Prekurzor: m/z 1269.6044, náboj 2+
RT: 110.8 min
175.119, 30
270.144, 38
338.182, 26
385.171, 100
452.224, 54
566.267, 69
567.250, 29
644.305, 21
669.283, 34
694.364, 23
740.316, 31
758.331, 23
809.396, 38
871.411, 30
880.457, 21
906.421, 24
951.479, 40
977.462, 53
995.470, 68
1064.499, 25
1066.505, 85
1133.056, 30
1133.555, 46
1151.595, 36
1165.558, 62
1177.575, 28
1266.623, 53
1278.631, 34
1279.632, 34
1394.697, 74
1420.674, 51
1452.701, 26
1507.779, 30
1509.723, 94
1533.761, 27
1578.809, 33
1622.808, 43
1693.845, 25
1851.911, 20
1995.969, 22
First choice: DSAPATDGSGTALGWTVAWKNNYR
How sure: almost certain, 99%
Next best: n/a
Modified residues: none
Backbone bonds with an ion: 12 of 23
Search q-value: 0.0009
Source protein: Streptavidin (P22629)
Taxon: Streptomyces avidinii
Fragment ions:
y(1) 175.119
internal-PAT 270.144
y(2) 338.182
internal-PATD 385.171
y(3) 452.224
y(4) 566.267
y(5) 694.364
y(7) 951.479
y(21)^2 1133.056
y(21)^2+i 1133.555
y(9) 1151.595
y(11) 1394.697
y(12) 1507.779
y(13) 1578.809
y(18) 1995.969

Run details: The sample analysed here came from Homo sapiens. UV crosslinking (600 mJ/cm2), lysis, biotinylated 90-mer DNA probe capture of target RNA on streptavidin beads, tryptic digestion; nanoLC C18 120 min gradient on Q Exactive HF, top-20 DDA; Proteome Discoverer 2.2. Conditions of this sample: strain: SH-SY5Y; material: cells; genotype: stably expressing Tau minigene; treatment: Tau minigene pre-mRNA probe pull-down; extract: RNA antisense purification after UV crosslinking. Digestion of the proteins employed trypsin. Recorded with HCD fragmentation (instrument: Q Exactive HF).